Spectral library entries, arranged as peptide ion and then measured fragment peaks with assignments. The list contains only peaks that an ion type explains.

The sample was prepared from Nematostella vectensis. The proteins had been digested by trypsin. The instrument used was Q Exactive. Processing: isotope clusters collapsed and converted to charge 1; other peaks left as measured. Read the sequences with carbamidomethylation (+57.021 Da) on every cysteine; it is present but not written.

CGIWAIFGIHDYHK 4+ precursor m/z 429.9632
(120.081, 67) [Imm-F]
(129.102, 25) [y1-H2O]
(130.086, 15) [y1-NH3]
(133.043, 7) [a1]
(147.113, 21) [y1]
(159.092, 23) [Imm-W]
(205.098, 7) [int. FG]
(218.059, 20) [b2]
(253.093, 15) [int. HD]
(266.161, 9) [y2-H2O]
(284.171, 9) [y2]
(301.129, 15) [int. YH]
(303.148, 15) [a3]
(318.181, 8) [int. IFG]
(331.143, 50) [b3]
(416.156, 16) [int. HDY]
(423.198, 8) [int. GIHD]
(428.230, 5) [int. GIWA]
(447.235, 17) [y3]
(455.237, 5) [int. FGIH]
(517.222, 12) [b4]
(544.250, 11) [y4-H2O]
(553.215, 9) [int. HDYH]
(560.265, 23) [a5]
(562.262, 18) [y4]
(588.260, 70) [b5]
(681.309, 45) [y5-H2O]
(699.320, 61) [y5]
(812.406, 11) [y6]
(851.415, 18) [y7-H2O]
(869.429, 47) [y7]
(998.488, 37) [y8-H2O]
(1016.494, 100) [y8]
(1129.575, 11) [y9]
ID confidence: 99%

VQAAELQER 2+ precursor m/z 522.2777
(175.119, 10) [y1]
(200.139, 6) [a2]
(211.108, 11) [b2-NH3]
(215.139, 4) [int. EL-CO]
(228.134, 27) [b2]
(243.134, 1) [int. EL]
(299.172, 9) [b3]
(304.161, 8) [y2]
(432.220, 6) [y3]
(472.745, 2) [y8++]
(545.305, 10) [y4]
(656.334, 2) [y5-H2O]
(674.349, 12) [y5]
(745.385, 27) [y6]
(816.420, 100) [y7]
(926.468, 21) [y8-H2O]
(927.449, 6) [y8-NH3]
ID confidence: 99%